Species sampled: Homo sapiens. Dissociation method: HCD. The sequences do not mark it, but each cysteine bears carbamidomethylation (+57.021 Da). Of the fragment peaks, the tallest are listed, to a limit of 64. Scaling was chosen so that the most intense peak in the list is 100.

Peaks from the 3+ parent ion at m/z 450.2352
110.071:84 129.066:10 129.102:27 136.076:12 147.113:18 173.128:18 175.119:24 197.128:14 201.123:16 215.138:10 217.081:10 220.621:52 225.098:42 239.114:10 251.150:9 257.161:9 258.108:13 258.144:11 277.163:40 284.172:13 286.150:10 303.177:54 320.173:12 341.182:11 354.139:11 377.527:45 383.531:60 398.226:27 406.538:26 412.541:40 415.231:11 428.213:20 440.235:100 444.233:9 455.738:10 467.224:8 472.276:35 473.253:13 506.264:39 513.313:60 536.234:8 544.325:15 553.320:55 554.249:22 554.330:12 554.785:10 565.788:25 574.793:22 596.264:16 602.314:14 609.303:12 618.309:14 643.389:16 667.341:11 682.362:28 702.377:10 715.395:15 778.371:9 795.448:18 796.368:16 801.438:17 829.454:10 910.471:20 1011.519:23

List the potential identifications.
1) LSHTDLELHQR (0.99)

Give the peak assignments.
H immonium = 110.071, a2 = 173.128, y1 = 175.119, b2 = 201.123, internal TD = 217.081, y3^2 = 220.621, internal SH = 225.098, internal HT = 239.114, internal LH = 251.150, y4^2 = 277.163, y2-NH3 = 286.150, y2 = 303.177, b3-H2O = 320.173, internal HTD = 354.139, y9^3 = 383.531, y6^2 = 398.226, y10^3 = 412.541, y3 = 440.235, precursor-H2O^3 = 444.233, y7^2 = 455.738, internal HTDL = 467.224, y8^2 = 506.264, y4 = 553.320, y9-H2O^2 = 565.788, y9^2 = 574.793, y10-H2O^2 = 609.303, y10^2 = 618.309, b6 = 667.341, y5 = 682.362, b7-H2O = 778.371, y6 = 795.448, y7 = 910.471, y8 = 1011.519